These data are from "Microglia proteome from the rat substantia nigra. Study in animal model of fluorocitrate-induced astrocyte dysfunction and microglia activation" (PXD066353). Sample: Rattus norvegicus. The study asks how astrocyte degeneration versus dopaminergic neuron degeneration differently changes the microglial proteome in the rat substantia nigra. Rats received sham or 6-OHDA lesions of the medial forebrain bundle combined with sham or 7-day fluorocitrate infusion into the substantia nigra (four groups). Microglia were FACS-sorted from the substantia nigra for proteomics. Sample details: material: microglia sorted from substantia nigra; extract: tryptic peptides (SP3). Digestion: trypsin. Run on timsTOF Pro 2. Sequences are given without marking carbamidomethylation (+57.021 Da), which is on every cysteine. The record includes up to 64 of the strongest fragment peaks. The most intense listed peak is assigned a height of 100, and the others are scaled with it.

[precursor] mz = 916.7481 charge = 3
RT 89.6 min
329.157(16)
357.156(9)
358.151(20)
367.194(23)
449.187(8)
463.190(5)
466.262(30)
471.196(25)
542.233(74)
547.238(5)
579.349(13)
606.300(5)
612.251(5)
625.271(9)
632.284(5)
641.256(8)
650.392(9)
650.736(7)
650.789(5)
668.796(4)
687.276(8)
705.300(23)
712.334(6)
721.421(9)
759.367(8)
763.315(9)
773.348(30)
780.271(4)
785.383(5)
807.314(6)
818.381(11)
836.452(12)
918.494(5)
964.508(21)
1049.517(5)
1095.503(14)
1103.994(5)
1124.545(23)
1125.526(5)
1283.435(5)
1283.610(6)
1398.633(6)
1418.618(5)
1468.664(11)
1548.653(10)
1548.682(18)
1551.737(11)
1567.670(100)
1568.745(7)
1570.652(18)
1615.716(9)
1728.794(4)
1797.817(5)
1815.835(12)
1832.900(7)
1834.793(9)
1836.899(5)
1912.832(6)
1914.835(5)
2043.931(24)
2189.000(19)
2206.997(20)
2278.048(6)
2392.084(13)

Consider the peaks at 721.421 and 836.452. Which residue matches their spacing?
Peak-to-peak difference 115.031; matches aspartate (D), residue mass 115.027.

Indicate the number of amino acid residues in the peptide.
25 residues long.

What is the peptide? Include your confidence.
[Acetyl]-AGWNAYIDSLM[Oxidation]ADGTCQDAAIVGYK (prob. 0.99)

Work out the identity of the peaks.
- 367.194: y3 +GYK
- 466.262: y4 +V
- 579.349: y5 +I
- 650.392: y6 +A
- 721.421: y7 +A
- 836.452: y8 +D
- 964.508: y9 +Q
- 1124.545: y10 +C
- 1468.664: y14
- 1615.716: y15 +M[Oxidation]
- 1728.794: y16 +L
- 1815.835: y17 +S
- 2043.931: y19 +ID
- 2206.997: y20 +Y
- 1103.994: y20++
- 2278.048: y21 +A
- 2392.084: y22 +N
- 357.156: b3 +[Acetyl]-AGW
- 471.196: b4 +N
- 542.233: b5 +A
- 705.300: b6 +Y
- 818.381: b7 +I
- 1797.817: y17-H2O
- 1912.832: y18-H2O
- 2189.000: y20-H2O
- 1095.503: y20-NH3++
- 687.276: b6-H2O
- 329.157: a3
- 358.151: int. GWN

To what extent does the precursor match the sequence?
By calculation the m/z is 916.7475, which means an error of +0.6 ppm.

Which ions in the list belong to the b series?
b3, b4, b5, b6 and b7.